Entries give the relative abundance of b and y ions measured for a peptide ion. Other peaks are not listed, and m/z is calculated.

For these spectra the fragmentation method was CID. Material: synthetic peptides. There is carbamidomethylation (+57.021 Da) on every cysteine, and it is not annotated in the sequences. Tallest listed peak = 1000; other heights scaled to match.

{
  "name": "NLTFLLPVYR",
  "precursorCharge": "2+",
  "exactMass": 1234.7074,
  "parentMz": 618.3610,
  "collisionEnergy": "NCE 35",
  "mz": [175.119,228.134,324.197,329.182,338.182,380.739,437.251,454.274,476.250,504.797,534.303,561.340,589.334,647.388,702.419,760.472,799.471,898.540,907.540,1008.588,1061.603,1121.672],
  "intensity": [5,70,1,148,18,6,15,6,48,37,1000,48,278,626,522,501,12,15,408,230,22,2],
  "assignment": ["y1","b2","y5++","b3","y2","y6++","y3","y7++","b4","y8++","y4","y9++","b5","y5","b6","y6","b7","b8","y7","y8","b9","y9"]
}

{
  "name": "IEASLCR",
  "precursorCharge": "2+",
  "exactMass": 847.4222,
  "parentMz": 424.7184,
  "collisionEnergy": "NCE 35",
  "mz": [175.119,243.134,268.136,303.655,314.171,335.150,368.176,401.203,448.234,514.287,535.266,606.303,674.318,735.345],
  "intensity": [8,469,1,7,81,35,11,29,49,12,147,1000,5,75],
  "assignment": ["y1","b2","y4++","y5++","b3","y2","y6++","b4","y3","b5","y4","y5","b6","y6"]
}

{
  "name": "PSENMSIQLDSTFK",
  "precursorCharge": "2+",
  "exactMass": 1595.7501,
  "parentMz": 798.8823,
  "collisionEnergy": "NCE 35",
  "mz": [294.181,314.135,395.229,428.178,476.261,482.261,559.218,585.297,597.288,642.319,646.250,706.840,710.372,750.356,759.334,838.430,887.393,951.515,1000.477,1038.547,1115.504,1169.587,1202.536,1283.630,1303.583,1412.673,1450.652,1499.705],
  "intensity": [53,51,49,119,9,369,206,16,322,15,145,39,350,37,243,742,162,440,69,1000,312,263,24,256,37,156,33,119],
  "assignment": ["y2","b3","y3","b4","y8++","y4","b5","y10++","y5","y11++","b6","y12++","y6","y13++","b7","y7","b8","y8","b9","y9","b10","y10","b11","y11","b12","y12","b13","y13"]
}

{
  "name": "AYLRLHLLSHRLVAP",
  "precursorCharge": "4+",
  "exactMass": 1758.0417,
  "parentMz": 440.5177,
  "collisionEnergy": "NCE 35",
  "mz": [187.108,235.108,252.150,252.650,278.184,286.176,298.184,309.192,348.192,356.550,377.722,390.230,399.260,419.259,434.264,446.772,454.270,471.293,490.806,491.965,503.314,504.293,508.988,524.988,548.667,555.361,563.342,571.843,602.851,617.377,628.385,692.420,706.436,737.444,754.436,779.452,786.978,867.520,892.536,980.604,1005.620,1067.636,1142.679],
  "intensity": [17,8,1,1,1,2,4,1,2,3,22,7,4,22,16,4,21,18,25,55,14,10,187,334,1000,18,34,2,15,2,1,1,6,7,10,3,11,2,1,1,1,1,1],
  "assignment": ["y2","b2","b6+++","b4++","y5++","y3","y8+++","b5++","b3","b9+++","b6++","y7++","y4","y11+++","b7++","y8++","b11+++","y12+++","b8++","b12+++","y9++","b4","y13+++","b13+++","b14+++","y5","y14+++","y10++","b10++","b5","y11++","y6","y12++","b12++","b6","y7","b13++","b7","y8","b8","y9","b9","y10"]
}

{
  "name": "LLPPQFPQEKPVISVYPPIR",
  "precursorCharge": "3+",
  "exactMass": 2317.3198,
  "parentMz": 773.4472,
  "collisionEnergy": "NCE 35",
  "mz": [227.175,288.203,323.190,324.228,385.256,416.240,421.281,482.309,522.316,549.340,570.842,589.832,638.358,645.372,687.893,696.408,744.435,744.440,763.440,793.461,811.967,831.472,837.485,885.501,919.017,944.556,949.530,967.543,998.057,1043.625,1046.583,1050.562,1072.611,1140.678,1178.657,1268.772,1374.778,1397.815,1487.862,1574.894,1837.026],
  "intensity": [23,2,12,17,5,1,3,147,8,23,34,7,8,212,56,58,162,162,27,15,74,94,98,24,87,63,13,3,182,2,1000,22,19,49,5,3,7,2,3,1,2],
  "assignment": ["b2","y2","y5++","b3","y3","y7++","b4","y4","y9++","b5","y10++","b10++","b11++","y5","b12++","b6","b13++","y6","y13++","b7","y14++","y7","b15++","y15++","b16++","y8","y16++","b17++","y17++","y9","y18++","b9","b19++","y10","b10","y11","b12","y12","b13","b14","b16"]
}

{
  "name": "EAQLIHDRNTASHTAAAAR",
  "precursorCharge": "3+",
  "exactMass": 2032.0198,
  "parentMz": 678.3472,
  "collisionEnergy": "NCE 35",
  "mz": [201.087,230.137,246.156,317.193,329.146,349.191,388.230,392.707,404.203,428.225,442.230,459.267,482.254,539.275,555.314,560.315,589.799,613.821,625.318,668.834,671.335,692.373,697.374,737.363,739.864,784.406,787.887,796.406,807.400,852.948,855.443,858.924,894.443,916.977,929.961,952.496,956.491,963.501,1070.534,1077.544,1178.591,1249.628,1336.660,1341.662],
  "intensity": [5,6,8,18,108,83,93,69,15,23,107,267,10,68,86,365,49,640,191,95,171,45,146,100,1000,243,143,501,112,102,86,43,72,47,21,23,34,12,16,6,6,30,13,2],
  "assignment": ["b2","y5++","y2","y3","b3","y7++","y4","y8++","b7++","y9++","b4","y5","b8++","b9++","b5","y6","b10++","y12++","b11++","b12++","y13++","b6","y7","b13++","y14++","y8","b14++","y15++","b7","y16++","y9","b16++","b17++","y17++","b18++","y18++","y10","b8","y11","b9","b10","b11","b12","y13"]
}

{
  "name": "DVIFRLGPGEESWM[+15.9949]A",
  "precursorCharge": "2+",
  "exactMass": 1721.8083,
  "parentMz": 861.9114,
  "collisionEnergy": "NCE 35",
  "mz": [328.187,423.170,449.761,475.255,478.272,510.202,542.793,607.314,624.788,631.356,639.244,650.830,698.322,743.870,744.440,754.864,768.287,801.462,804.398,817.388,825.308,898.515,922.361,955.536,979.383,1084.579,1092.467,1213.621,1248.568,1300.653,1395.636,1486.733,1508.720,1607.789],
  "intensity": [34,79,1,27,1,88,1,8,16,289,121,6,286,104,629,474,68,829,28,1000,23,20,729,80,559,396,279,355,176,188,95,292,11,1],
  "assignment": ["b3","y3","b8++","b4","b9++","y4","b10++","b11++","y11++","b5","y5","b12++","y12++","b13++","b6","y13++","y6","b7","y14++","b14++","y7","b8","y8","b9","y9","b10","y10","b11","y11","b12","y12","b13","y13","y14"]
}

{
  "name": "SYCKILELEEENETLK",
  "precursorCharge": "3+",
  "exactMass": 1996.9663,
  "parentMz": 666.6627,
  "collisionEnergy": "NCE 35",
  "mz": [251.103,260.197,270.118,361.245,367.190,383.202,411.133,431.711,447.723,490.287,496.233,504.265,539.228,552.775,568.786,604.330,617.296,633.308,652.312,673.838,697.829,730.380,733.373,754.851,765.396,794.427,819.372,862.415,869.896,874.443,894.439,955.974,991.458,1007.523,1104.542,1136.566,1233.584,1265.608,1346.669,1394.651,1459.753,1587.848,1738.784],
  "intensity": [77,48,1,129,9,33,45,57,87,234,88,262,46,178,518,320,239,340,94,4,176,27,459,39,341,136,165,786,204,1000,377,21,342,197,73,93,21,12,2,2,1,1,1],
  "assignment": ["b2","y2","b4++","y3","y6++","b6++","b3","y7++","b7++","y4","y8++","b8++","b4","y9++","b9++","y5","y10++","b10++","b5","y11++","b11++","y12++","y6","b12++","b6","y13++","b13++","y7","b14++","y14++","b7","y15++","y8","b8","y9","b9","y10","b10","y11","b11","y12","y13","b14"]
}

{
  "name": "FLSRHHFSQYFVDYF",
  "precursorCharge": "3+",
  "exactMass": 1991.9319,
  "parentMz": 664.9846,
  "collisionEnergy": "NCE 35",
  "mz": [261.160,329.150,348.192,389.709,444.177,463.243,504.293,506.759,543.245,570.789,641.352,652.320,690.313,725.854,745.330,775.389,778.411,823.381,832.902,853.377,914.434,923.439,925.479,981.435,1012.511,1068.467,1140.570],
  "intensity": [1,41,1,1,16,4,4,4,16,18,8,35,9,153,2,334,6,5,831,5,1000,3,4,1,1,47,1],
  "assignment": ["b2","y2","b3","b6++","y3","b7++","b4","b8++","y4","b9++","b5","b10++","y5","b11++","y11++","b12++","b6","y12++","b13++","y6","b14++","y14++","b7","y7","b8","y8","b9"]
}

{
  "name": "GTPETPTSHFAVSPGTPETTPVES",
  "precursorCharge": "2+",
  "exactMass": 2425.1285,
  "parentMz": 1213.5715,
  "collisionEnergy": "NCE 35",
  "mz": [385.172,431.214,486.219,532.261,583.272,613.296,633.309,684.320,705.338,733.849,762.352,771.352,784.373,828.399,859.404,871.915,897.421,908.411,922.439,960.452,970.965,998.468,1017.474,1021.489,1046.995,1055.479,1086.011,1096.529,1114.526,1126.516,1134.537,1201.558,1225.585,1300.627,1312.617,1371.664,1409.670,1466.691,1518.732,1567.739,1655.791,1664.792,1742.823,1793.834,1894.882,1940.924,1995.929],
  "intensity": [1,169,11,45,4,2,17,26,1,1,4,30,2,3,585,4,17,41,3,38,73,105,62,51,9,79,1,308,1000,121,467,597,760,87,860,40,38,41,23,574,16,7,15,76,63,72,275],
  "assignment": ["b4","y4","b5","y5","b6","b12++","y6","b7","b14++","b15++","y7","b8","b16++","y16++","y8","y17++","b18++","b9","y18++","y9","y19++","b20++","y10","y20++","b21++","b10","y21++","b22++","y11","b11","y22++","y12","b12","y13","b13","y14","b14","b15","y15","b16","y16","b17","y17","b18","b19","y19","b20"]
}

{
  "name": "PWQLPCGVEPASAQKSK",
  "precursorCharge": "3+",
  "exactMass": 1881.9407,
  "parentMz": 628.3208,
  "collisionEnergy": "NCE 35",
  "mz": [234.145,281.171,284.139,324.687,360.206,362.240,408.732,412.198,473.254,490.298,522.788,525.282,551.299,561.336,622.335,631.314,648.367,679.840,719.405,736.382,782.365,800.412,816.457,825.409,839.387,868.925,893.451,938.455,945.500,1044.568,1067.498,1101.590,1164.551,1235.588,1261.620,1358.673,1393.657,1471.757,1521.715],
  "intensity": [13,2,213,13,10,18,376,328,59,37,22,386,57,62,47,9,105,1000,63,513,76,748,656,19,164,37,212,116,156,8,161,22,1,4,1,12,2,1,4],
  "assignment": ["y2","y5++","b2","y6++","y7++","y3","y8++","b3","y9++","y4","y10++","b4","y11++","y5","b5","y12++","y6","y13++","y7","y14++","b6","y15++","y8","b15++","b7","b16++","y16++","b8","y9","y10","b9","y11","b10","b11","y12","y13","b13","y14","b14"]
}

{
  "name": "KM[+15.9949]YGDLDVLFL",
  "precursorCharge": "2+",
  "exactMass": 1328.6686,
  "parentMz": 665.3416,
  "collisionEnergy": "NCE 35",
  "mz": [276.138,279.170,306.128,392.254,420.184,439.201,469.718,491.323,496.222,526.260,599.794,606.350,611.249,719.434,724.333,834.461,839.360,891.482,938.429,1051.513,1054.546,1198.581],
  "intensity": [11,230,1,45,1,9,34,13,5,203,1000,24,30,11,36,1,38,3,178,470,15,30],
  "assignment": ["b2","y2","b5++","y3","b7++","b3","b8++","y4","b4","b9++","b10++","y5","b5","y6","b6","y7","b7","y8","b8","b9","y9","b10"]
}

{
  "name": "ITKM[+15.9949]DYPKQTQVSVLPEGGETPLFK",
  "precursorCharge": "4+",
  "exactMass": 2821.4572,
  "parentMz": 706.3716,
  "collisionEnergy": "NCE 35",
  "mz": [252.663,294.181,303.152,303.186,343.234,367.708,384.683,396.219,407.265,408.209,424.729,433.210,450.896,490.269,504.318,512.929,537.777,561.287,594.319,605.296,605.366,611.810,615.997,643.853,653.358,675.840,678.019,685.709,687.369,697.026,725.374,734.408,740.040,740.063,768.360,768.890,773.723,778.406,791.430,806.074,818.424,827.417,843.768,848.451,851.457,874.966,892.791,903.798,923.493,977.494,979.533,988.014,993.507,1016.525,1045.035,1074.547,1109.557,1109.591,1121.566,1160.080,1187.631,1208.607,1222.614,1265.149,1286.699,1373.731],
  "intensity": [1,7,1,1,1,1,2,2,1,1,10,1,3,1,62,28,9,1,45,37,37,3,35,2,8,17,37,6,7,4,33,28,34,34,46,65,45,1,53,2,526,1,21,94,4,1000,56,1,1,22,4,47,1,14,8,315,6,6,1,4,7,1,1,1,1,1],
  "assignment": ["y4++","y2","b5++","y5++","b3","y6++","b6++","y7++","y3","b10+++","y8++","b7++","b11+++","b4","y4","b13+++","y10++","b9++","y11++","b5","y5","b10++","b16+++","y12++","y18+++","b11++","b18+++","y19+++","y13++","b19+++","b12++","y6","b20+++","y20+++","b6","b13++","b21+++","y21+++","y7","b22+++","b14++","y22+++","b23+++","y8","y16++","b15++","b24+++","y24+++","b16++","y9","y18++","b17++","b8","b18++","b19++","y10","b20++","y20++","b9","b21++","y11","b22++","b10","b23++","y12","y13"]
}

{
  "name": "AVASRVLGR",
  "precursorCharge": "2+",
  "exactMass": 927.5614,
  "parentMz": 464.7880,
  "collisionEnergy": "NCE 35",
  "mz": [171.113,175.119,222.650,232.140,242.150,243.145,292.679,300.701,329.182,344.217,345.224,349.221,379.735,429.269,444.293,485.283,584.352,600.394,687.426,697.436,754.457,758.463,857.532],
  "intensity": [583,945,9,367,145,35,2,63,92,201,427,56,310,160,948,403,278,40,78,386,1000,161,2],
  "assignment": ["b2","y1","y4++","y2","b3","b5++","b6++","y5++","b4","y6++","y3","b7++","y7++","y8++","y4","b5","b6","y5","y6","b7","b8","y7","y8"]
}